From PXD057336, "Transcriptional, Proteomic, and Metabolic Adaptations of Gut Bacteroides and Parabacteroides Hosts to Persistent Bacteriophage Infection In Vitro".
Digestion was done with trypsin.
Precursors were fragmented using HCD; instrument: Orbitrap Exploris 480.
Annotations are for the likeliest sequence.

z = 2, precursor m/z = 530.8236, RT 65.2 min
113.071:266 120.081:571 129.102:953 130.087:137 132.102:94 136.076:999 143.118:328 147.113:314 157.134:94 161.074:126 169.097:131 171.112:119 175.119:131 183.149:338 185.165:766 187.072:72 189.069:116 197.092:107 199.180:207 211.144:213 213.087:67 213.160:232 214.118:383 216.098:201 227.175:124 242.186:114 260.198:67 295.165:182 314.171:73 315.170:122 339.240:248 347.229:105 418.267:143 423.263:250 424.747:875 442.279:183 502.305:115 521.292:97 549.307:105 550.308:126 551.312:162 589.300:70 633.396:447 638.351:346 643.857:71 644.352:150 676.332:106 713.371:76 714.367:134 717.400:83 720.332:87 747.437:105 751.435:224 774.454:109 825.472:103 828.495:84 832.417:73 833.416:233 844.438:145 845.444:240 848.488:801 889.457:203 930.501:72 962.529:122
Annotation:
129.10: y1-H2O
130.09: y1-NH3
136.08: immonium Y
147.11: y1
185.17: a2
213.16: b2
242.19: y2-H2O
260.20: y2
347.23: y3
424.75: y7(2+)
589.30: PLYQS internal
638.35: y5
751.44: y6
848.49: y7
Likeliest peptide: VIPLYQSIK [very strong]
Calculated mass: 1059.6328 Da
Precursor error: -0.2 ppm
Matched intensity: 42%
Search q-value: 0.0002
Likely also present: VNTNPIKYL (2+, m/z 531.30): y1 132.10, b2 214.12, y2 295.17, y3 423.26, y5 633.40, y6 747.44, b8 930.50, y8 962.53